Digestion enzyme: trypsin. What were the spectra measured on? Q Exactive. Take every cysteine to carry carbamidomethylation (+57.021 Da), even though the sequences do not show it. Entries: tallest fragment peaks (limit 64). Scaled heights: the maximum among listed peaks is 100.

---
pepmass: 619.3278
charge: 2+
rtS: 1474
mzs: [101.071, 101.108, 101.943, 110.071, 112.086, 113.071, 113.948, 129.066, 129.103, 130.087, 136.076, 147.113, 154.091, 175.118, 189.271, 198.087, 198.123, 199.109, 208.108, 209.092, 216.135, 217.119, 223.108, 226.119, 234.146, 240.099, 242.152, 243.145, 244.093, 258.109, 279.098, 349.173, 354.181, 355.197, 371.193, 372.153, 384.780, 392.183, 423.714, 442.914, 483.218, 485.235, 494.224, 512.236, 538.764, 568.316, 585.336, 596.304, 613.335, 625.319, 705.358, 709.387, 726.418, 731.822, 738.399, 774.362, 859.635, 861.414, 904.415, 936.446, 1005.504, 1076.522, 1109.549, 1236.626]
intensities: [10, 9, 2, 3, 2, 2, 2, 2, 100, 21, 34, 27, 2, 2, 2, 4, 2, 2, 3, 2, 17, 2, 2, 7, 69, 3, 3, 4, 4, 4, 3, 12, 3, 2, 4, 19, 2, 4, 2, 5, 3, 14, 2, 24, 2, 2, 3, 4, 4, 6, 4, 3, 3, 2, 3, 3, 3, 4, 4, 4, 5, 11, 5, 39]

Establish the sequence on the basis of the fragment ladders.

Since the precursor at m/z 619.3278 has charge 2+, its neutral mass is 1236.641 Da.

y-ion series, C-terminus onward, starting at 19.018 (water plus a proton):
y1 147.113: +128.095 = K
y2 234.146: +87.033 = S
y3 349.173: +115.027 = D
y4 512.236: +163.063 = Y
y5 625.319: +113.083 = L/I
y6 738.399: +113.080 = L/I
y 1109.549: +371.150 = a stretch that the mass alone does not identify
What is left from the last y ion to MH+: 128.10 = K

b series read N-terminus first; origin at a proton (1.007):
b2 243.145: +242.138 = a gap (could be E + L/I, or K + N, in either order)
b 613.335: +370.190 = a stretch that the mass alone does not identify
b 726.418: +113.083 = L/I

b 243.145 plus y 1109.549 differs from the neutral mass plus two protons by 114.04 = N
b 243.145 plus y 738.399 differs from the neutral mass plus two protons by 257.11 = a gap (could be A + W, or E + Q, in either order)

Partial sequence: KN{257.11}LLYDSK. I and L are not distinguished.

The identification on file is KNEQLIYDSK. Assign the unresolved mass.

257.11: EQ, 257.101 by calculation
Total: 1236.635 Da calculated, 1236.641 Da from the precursor.

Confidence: secure
Fragment matches:
101.07	Imm-Q
101.11	a(1)
129.10	y(1)-H2O
130.09	y(1)-NH3
136.08	Imm-Y
147.11	y(1)
216.14	y(2)-H2O
217.12	y(2)-NH3
226.12	b(2)-NH3
234.15	y(2)
240.10	int EQ-H2O
242.15	int QL
243.15	b(2)
244.09	int NE
258.11	int EQ
279.10	int YD
349.17	y(3)
354.18	b(3)-H2O
355.20	b(6)-NH3++
371.19	int EQL
372.15	int NEQ
392.18	int IYD
483.22	b(4)-NH3
485.24	int NEQL
494.22	y(4)-H2O
512.24	y(4)
585.34	a(5)
596.30	b(5)-NH3
613.34	b(5)
625.32	y(5)
709.39	b(6)-NH3
726.42	b(6)
738.40	y(6)
1109.55	y(9)